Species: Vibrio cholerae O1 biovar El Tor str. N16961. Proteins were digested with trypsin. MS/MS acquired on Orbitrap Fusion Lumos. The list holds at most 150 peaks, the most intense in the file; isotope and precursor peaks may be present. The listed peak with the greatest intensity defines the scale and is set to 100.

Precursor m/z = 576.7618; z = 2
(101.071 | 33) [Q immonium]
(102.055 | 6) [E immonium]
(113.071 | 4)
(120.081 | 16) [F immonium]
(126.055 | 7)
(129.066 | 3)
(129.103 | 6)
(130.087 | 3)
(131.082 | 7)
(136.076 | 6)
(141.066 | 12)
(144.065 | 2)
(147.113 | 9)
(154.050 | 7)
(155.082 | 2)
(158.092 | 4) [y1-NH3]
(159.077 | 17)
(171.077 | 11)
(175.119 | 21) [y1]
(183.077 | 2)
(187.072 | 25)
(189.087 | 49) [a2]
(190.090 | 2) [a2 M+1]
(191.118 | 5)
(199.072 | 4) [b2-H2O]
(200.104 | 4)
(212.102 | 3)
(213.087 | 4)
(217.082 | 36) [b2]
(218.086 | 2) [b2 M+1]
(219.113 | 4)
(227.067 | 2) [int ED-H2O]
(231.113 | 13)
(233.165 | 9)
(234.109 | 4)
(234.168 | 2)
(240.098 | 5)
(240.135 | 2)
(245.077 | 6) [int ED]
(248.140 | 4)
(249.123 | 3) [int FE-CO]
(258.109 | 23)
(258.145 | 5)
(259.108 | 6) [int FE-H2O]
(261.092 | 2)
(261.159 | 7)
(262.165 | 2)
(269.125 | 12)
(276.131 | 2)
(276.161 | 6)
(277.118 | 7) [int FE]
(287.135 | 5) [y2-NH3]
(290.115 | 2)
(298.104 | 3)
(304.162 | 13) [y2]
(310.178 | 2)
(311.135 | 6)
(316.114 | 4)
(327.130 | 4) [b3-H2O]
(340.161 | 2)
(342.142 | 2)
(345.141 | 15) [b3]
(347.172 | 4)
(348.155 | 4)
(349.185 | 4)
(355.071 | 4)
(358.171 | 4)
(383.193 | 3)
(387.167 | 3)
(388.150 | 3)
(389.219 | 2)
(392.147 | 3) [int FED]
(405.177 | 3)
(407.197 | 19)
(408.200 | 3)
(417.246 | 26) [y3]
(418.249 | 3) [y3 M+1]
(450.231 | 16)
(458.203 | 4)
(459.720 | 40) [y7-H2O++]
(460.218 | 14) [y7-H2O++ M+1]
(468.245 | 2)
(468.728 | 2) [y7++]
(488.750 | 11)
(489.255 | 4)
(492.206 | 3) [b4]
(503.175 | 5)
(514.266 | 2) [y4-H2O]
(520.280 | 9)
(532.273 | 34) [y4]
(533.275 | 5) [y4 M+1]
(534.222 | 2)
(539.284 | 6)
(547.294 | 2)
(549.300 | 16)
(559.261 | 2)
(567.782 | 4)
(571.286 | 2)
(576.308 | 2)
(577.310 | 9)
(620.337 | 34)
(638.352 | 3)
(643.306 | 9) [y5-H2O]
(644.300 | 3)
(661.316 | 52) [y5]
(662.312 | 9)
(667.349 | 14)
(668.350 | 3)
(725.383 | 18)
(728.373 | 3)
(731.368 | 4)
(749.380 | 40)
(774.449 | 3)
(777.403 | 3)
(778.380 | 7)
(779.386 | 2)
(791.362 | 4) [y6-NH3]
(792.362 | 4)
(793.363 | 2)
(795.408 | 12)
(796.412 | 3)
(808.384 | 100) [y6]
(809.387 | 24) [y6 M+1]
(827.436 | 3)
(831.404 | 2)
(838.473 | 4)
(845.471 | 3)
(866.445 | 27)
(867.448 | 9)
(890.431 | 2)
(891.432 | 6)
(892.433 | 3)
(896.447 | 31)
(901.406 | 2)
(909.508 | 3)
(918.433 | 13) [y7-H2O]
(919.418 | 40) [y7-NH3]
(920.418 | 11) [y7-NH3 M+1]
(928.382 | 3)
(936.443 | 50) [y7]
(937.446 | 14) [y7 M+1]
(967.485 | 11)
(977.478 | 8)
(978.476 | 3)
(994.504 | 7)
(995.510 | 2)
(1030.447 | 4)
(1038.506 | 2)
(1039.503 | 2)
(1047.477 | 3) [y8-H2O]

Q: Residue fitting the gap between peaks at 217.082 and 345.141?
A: It works out to 128.059, which fits glutamine (Q) (residue mass 128.059).

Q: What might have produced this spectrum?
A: SEQFEDLER
Chance of being right: 99%
Probably mixed in: DAAFEAVTSSR, charge 2, m/z 577.28; its peaks: b2 187.072, b3 258.109, y3 349.185, b4 405.177, y4 450.231, b5 534.222, y5 549.300, y6 620.337, y7 749.380, y8 896.447, y9 967.485